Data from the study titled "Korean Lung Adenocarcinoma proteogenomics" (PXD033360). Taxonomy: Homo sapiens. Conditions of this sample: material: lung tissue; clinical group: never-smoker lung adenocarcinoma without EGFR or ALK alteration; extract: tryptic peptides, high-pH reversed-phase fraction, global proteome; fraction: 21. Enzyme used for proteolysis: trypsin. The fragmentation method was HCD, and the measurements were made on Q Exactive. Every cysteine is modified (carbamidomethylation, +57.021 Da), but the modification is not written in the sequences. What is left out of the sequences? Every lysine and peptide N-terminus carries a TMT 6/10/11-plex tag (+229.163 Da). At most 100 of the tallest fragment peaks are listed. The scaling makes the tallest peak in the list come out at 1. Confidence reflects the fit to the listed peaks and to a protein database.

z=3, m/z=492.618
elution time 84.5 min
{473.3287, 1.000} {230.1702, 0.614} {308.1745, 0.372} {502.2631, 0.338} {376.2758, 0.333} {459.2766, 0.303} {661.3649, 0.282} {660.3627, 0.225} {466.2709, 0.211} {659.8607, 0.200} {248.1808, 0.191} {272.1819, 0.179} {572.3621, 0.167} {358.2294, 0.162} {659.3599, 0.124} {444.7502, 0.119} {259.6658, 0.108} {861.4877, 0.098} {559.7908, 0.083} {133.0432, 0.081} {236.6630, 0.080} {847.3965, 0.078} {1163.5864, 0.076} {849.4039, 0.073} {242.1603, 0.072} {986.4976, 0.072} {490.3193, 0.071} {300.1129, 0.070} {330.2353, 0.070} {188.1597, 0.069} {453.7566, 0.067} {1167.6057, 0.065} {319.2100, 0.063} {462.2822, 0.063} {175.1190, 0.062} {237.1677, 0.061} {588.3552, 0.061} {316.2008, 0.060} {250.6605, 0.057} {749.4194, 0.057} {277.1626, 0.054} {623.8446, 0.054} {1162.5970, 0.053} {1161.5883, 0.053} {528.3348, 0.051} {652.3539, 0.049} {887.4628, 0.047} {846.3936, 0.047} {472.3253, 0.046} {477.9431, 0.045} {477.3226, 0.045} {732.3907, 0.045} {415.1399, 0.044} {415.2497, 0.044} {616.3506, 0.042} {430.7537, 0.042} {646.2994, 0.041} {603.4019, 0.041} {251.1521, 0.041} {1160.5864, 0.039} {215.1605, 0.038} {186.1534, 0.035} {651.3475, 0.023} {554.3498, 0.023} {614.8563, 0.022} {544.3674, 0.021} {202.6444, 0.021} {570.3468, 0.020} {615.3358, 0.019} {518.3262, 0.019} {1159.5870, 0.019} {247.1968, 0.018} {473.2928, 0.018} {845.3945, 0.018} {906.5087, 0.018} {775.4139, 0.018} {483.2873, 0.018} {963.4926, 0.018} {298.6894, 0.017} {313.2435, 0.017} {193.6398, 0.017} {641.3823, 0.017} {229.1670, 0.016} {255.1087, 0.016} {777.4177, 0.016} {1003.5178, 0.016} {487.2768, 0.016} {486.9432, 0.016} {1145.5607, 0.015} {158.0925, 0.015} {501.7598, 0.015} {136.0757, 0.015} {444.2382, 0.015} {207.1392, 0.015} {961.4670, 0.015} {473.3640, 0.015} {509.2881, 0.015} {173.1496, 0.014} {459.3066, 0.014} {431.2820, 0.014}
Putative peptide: QTLCRDPK 99%
Monoisotopic mass: 1474.8332 Da
Cleavages seen: 7 of 7
Source protein: BTB/POZ domain-containing protein KCTD5 (KCTD5, Q9NXV2)
Residues: 60-67
Organism: Homo sapiens
Measured neutral mass: 1474.832 Da
Order taken from the database: none
Fragment matches: 376.2758 y1, 473.3287 y2, 237.1677 y2²⁺, 588.3552 y3, 509.2881 y6²⁺, 358.2294 b1, 459.2766 b2, 572.3621 b3, 732.3907 b4, 444.7502 b5²⁺, 1003.5178 b6, 502.2631 b6²⁺, 570.3468 y3-H2O, 887.4628 y5-NH3, 444.2382 y5-NH3²⁺, 554.3498 b3-H2O, 986.4976 b6-NH3, 330.2353 a1, 431.2820 a2, 544.3674 a3, 486.9432 parent-NH3³⁺, 133.0432 immonium C(cam), 230.1702 tag ion, 487.2768 parent-NH3³⁺ iso1